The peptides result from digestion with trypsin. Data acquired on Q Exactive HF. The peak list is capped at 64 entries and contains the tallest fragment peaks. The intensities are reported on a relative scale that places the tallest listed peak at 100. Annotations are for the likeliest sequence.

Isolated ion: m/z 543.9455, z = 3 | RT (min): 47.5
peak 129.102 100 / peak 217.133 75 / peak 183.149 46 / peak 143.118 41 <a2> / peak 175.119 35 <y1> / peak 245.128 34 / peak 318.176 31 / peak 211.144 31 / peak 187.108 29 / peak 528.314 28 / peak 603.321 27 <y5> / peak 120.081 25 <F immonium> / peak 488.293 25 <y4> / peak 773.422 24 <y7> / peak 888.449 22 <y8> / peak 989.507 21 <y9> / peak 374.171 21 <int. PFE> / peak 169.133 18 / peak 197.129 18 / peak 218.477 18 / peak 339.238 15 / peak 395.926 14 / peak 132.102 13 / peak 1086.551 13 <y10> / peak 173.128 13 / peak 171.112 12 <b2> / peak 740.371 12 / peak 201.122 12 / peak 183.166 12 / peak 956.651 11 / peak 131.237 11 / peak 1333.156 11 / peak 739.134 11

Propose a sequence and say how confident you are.
GLPFEPTDGLDNAKR (confidence 99%)

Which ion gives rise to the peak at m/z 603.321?
Ion y5 is the peak at m/z 603.321: the last 5 residues (DNAKR), charge 1+.

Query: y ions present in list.
y1, y4, y5, y7, y8, y9 and y10.

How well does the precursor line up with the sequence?
Computed m/z 543.9459, giving -0.7 ppm error.